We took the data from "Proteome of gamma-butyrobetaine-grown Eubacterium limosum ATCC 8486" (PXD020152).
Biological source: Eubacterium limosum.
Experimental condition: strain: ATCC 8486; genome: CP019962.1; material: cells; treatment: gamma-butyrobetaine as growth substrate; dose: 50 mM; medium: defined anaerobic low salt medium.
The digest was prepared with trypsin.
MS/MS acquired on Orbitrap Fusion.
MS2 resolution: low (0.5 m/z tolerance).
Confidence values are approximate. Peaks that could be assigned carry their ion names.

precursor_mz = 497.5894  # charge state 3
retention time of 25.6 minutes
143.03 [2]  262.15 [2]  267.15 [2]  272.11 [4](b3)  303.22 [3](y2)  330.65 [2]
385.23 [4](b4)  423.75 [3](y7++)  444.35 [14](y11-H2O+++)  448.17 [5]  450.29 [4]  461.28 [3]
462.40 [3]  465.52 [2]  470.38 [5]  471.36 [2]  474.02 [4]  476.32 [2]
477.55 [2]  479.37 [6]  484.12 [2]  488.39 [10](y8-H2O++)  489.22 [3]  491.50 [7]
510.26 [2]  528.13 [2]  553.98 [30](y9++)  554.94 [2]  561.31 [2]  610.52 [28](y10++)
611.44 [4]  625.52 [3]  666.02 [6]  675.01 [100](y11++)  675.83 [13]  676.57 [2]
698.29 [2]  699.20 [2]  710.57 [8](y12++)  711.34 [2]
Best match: AAELIM[+15.9949]ADIEDKR (confident)
PTMs: oxidation on M6 | Monoisotopic mass: 1489.7446 Da | Bonds covered: 6 of 12 | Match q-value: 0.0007 | Precursor neutral mass: 1489.746 Da